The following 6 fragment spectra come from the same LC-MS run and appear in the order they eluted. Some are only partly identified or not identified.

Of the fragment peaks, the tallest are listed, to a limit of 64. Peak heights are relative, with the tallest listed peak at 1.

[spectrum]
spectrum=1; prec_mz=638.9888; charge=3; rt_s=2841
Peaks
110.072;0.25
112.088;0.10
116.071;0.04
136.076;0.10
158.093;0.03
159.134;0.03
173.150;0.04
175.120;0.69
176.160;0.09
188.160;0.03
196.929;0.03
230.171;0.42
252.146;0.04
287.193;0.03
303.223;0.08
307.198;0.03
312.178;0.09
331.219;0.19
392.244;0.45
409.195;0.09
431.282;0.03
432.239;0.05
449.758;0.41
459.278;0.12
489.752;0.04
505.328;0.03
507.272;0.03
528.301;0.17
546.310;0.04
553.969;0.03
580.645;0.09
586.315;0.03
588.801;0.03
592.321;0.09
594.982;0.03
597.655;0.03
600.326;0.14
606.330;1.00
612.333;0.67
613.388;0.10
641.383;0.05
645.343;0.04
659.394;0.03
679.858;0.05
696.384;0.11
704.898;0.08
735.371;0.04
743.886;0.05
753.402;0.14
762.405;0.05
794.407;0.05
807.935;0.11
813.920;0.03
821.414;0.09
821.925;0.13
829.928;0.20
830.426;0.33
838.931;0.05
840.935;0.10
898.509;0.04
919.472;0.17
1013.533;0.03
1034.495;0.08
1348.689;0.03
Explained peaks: 110.072 Imm-H, 112.088 Imm-R-NH3, 136.076 Imm-Y, 158.093 y1-NH3, 175.120 y1, 230.171 tag ion, 303.223 a1, 312.178 y2, 331.219 b1, 392.244 y4(2+), 409.195 y3-NH3, 431.282 a2, 449.758 y5(2+), 459.278 b2, 507.272 y6(2+), 528.301 b3-H3PO4, 588.801 y7(2+), 606.330 prec-H3PO4(3+), 641.383 b4-H3PO4, 645.343 y8(2+), 679.858 y9-H3PO4(2+), 696.384 b8-H3PO4(2+), 743.886 y10-H3PO4(2+), 753.402 b9-H3PO4(2+), 898.509 y5, 919.472 b6-H3PO4, 1013.533 y6, 1034.495 b7-H3PO4
Likeliest peptide: [+229.1629]-TQS[+79.9663]IYDDK[+229.1629]NHR
Match probability: 99%

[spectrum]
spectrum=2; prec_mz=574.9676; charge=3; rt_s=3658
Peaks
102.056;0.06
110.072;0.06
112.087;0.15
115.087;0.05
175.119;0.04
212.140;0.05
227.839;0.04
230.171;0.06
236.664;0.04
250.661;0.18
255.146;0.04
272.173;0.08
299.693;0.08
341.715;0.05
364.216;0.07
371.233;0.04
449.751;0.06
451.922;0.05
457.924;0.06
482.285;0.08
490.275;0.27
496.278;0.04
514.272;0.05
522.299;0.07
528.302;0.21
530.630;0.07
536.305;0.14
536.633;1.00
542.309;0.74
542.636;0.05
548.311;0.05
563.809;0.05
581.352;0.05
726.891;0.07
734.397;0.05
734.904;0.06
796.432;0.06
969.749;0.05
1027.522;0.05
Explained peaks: 102.056 Imm-E, 112.087 Imm-R-NH3, 175.119 y1, 230.171 tag ion, 250.661 b2(2+), 255.146 y2-NH3, 272.173 y2, 299.693 y5(2+), 341.715 b4-H3PO4(2+), 364.216 y6(2+), 449.751 b6-H3PO4(2+), 482.285 y4-NH3, 514.272 b7-H3PO4(2+), 542.309 prec-H3PO4(3+), 563.809 b8-H3PO4(2+), 581.352 y5-NH3
Likeliest peptide: [+229.1629]-RNLS[+79.9663]SEEVARPR
Match probability: 80%
Alternatives: [+229.1629]-RNLSS[+79.9663]EEVARPR (20%)
Positional isomers that this scan does not fully resolve.

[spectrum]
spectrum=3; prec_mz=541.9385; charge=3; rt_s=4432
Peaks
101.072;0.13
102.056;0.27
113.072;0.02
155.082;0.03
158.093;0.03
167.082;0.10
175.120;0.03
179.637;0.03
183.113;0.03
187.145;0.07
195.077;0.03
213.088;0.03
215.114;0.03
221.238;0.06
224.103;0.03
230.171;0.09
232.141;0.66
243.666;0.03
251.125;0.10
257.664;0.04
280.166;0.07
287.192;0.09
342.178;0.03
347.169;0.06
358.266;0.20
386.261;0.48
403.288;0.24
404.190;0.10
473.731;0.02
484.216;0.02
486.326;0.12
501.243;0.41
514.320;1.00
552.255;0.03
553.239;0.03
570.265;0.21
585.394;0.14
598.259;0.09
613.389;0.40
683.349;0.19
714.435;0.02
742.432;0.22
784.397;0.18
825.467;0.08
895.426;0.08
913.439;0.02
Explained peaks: 101.072 Imm-Q, 102.056 Imm-E, 155.082 internal PG, 158.093 y1-NH3, 175.120 y1, 215.114 y2-NH3, 230.171 tag ion, 232.141 y2, 251.125 y5(2+), 287.192 b1, 342.178 y7-H3PO4(2+), 347.169 y3, 358.266 a2, 386.261 b2, 404.190 y4, 484.216 y5-NH3, 486.326 a3, 501.243 y5, 514.320 b3, 570.265 y6-H3PO4, 585.394 a4, 613.389 b4, 683.349 y7-H3PO4, 714.435 a5, 742.432 b5, 784.397 y8-H3PO4, 825.467 b6-H2O, 913.439 y9-H3PO4
Likeliest peptide: [+229.1629]-GVQVETIS[+79.9663]PGDGR
Match probability: 99%

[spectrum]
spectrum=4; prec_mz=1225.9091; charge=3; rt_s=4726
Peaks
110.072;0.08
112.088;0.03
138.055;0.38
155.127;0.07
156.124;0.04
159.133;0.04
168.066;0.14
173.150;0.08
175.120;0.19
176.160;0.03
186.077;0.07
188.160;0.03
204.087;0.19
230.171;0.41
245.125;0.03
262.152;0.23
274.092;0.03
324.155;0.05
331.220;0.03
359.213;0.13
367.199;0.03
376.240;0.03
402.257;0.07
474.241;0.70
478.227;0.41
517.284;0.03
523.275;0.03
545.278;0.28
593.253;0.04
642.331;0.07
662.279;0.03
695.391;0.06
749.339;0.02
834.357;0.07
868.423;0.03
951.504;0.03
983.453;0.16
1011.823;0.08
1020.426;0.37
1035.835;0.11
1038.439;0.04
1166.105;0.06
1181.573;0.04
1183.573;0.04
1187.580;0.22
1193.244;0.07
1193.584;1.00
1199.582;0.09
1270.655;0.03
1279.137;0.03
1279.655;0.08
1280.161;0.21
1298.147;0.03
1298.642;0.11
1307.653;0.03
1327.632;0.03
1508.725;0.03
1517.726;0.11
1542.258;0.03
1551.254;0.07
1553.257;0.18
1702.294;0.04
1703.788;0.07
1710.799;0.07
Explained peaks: 112.088 Imm-R-NH3, 175.120 y1, 230.171 tag ion, 245.125 y2-NH3, 262.152 y2, 324.155 internal PPE, 331.220 a1, 359.213 b1, 474.241 b2, 478.227 y4, 517.284 a3, 545.278 b3, 593.253 y5, 642.331 b4, 662.279 y6-H3PO4, 834.357 y8-H3PO4, 868.423 b6, 983.453 b7, 1020.426 y10-H3PO4, 1193.244 prec-H3PO4(3+), 1270.655 b17-H2O(2+), 1279.655 b17(2+), 1280.161 b17(2+) M+1, 1298.147 y20-H3PO4(2+), 1703.788 y13
Likeliest peptide: [+229.1629]-EDAPPEDK[+229.1629]ESESEAK[+229.1629]LDGETAS[+79.9663]DSESR
Match probability: 80%
Alternatives: [+229.1629]-EDAPPEDK[+229.1629]ESESEAK[+229.1629]LDGET[+79.9663]ASDSESR (15%)
Positional isomers that this scan does not fully resolve.

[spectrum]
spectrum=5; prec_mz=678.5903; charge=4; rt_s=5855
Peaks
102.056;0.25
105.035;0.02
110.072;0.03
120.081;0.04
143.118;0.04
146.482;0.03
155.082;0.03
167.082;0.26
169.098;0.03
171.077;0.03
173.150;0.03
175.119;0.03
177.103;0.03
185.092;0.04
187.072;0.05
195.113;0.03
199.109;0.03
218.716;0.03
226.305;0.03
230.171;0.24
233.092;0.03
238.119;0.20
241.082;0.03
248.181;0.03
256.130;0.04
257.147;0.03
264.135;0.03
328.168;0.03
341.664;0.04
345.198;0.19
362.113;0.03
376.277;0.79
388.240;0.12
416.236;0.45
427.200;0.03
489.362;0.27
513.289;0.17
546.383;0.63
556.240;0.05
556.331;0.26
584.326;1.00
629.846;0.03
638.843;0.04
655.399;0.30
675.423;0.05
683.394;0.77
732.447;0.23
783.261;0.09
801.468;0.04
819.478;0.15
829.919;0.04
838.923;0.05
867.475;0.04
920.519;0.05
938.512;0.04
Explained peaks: 102.056 Imm-E, 167.082 internal PS-H2O, 169.098 internal AP, 185.092 internal PS, 187.072 internal GE, 195.113 internal PP, 230.171 tag ion, 238.119 internal PSA-H2O, 256.130 internal PSA, 345.198 b1, 362.113 internal PPS[+79.9663], 376.277 y1, 388.240 a2, 416.236 b2, 489.362 y2, 513.289 b3, 546.383 y3, 556.331 a4, 584.326 b4, 655.399 a5, 675.423 y4, 683.394 b5, 732.447 y5, 783.261 internal PPS[+79.9663]YEE, 801.468 y6-H2O, 819.478 y6, 867.475 b7, 920.519 y7, 938.512 b8
Likeliest peptide: [+229.1629]-DAPAVPSAPPS[+79.9663]YEEATSGEGLK[+229.1629]
Match probability: 50%
Alternatives: [+229.1629]-DAPAVPSAPPSYEEAT[+79.9663]SGEGLK[+229.1629] (20%); [+229.1629]-DAPAVPSAPPSY[+79.9663]EEATSGEGLK[+229.1629] (15%); [+229.1629]-DAPAVPSAPPSYEEATS[+79.9663]GEGLK[+229.1629] (10%)
Positional isomers that this scan does not fully resolve.

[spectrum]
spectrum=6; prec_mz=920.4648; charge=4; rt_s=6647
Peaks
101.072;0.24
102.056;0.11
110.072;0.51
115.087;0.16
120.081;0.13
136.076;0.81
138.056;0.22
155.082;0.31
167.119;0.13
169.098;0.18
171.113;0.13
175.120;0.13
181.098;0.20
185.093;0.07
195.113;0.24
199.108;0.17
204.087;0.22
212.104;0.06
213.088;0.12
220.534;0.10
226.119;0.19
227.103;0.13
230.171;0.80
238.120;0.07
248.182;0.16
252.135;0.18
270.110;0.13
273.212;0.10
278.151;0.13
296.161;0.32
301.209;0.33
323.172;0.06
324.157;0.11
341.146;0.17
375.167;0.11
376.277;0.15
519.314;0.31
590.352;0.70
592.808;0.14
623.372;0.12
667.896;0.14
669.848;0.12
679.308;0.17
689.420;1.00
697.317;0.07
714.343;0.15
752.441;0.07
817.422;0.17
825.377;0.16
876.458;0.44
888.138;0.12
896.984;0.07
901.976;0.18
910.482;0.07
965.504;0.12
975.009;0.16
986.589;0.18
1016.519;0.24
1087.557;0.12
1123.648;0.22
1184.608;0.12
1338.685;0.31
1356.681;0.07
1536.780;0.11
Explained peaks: 101.072 Imm-Q, 102.056 Imm-E, 110.072 Imm-H, 120.081 Imm-F, 155.082 internal PG, 167.119 internal PP-CO, 169.098 internal PA, 171.113 internal AV, 175.120 y1, 181.098 internal PT-H2O, 195.113 internal PP, 199.108 internal PT, 226.119 internal QP, 227.103 internal PE, 230.171 tag ion, 252.135 internal PGP, 273.212 a1, 278.151 internal PPT-H2O, 296.161 internal PPT, 301.209 b1, 323.172 internal QPP, 324.157 internal PPE, 341.146 internal PEN, 519.314 b3, 590.352 b4, 592.808 y11-H3PO4(2+), 669.848 y13-H3PO4(2+), 689.420 b5, 817.422 y16-H3PO4(2+), 876.458 y7, 901.976 b16-NH3(2+), 910.482 b16(2+), 965.504 b17-H2O(2+), 986.589 b8, 1016.519 y9-H3PO4, 1087.557 y10-H3PO4, 1123.648 b9, 1184.608 y11-H3PO4, 1338.685 y13-H3PO4, 1536.780 y15-H3PO4
Likeliest peptide: [+229.1629]-AFAAVPTVHPPENSATQPPTPGPAAS[+79.9663]PEQLSFR
Match probability: 90%

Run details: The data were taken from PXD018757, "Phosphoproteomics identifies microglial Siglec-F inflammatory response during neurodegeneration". Species: Mus musculus. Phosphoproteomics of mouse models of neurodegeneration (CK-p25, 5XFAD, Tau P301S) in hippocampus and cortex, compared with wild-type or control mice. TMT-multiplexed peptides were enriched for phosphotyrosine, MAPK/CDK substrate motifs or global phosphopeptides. Sample conditions: method: TMT labelled, phosphopeptide enrichment, LC-MS/MS. Proteolysis: trypsin. Which fragmentation method? HCD.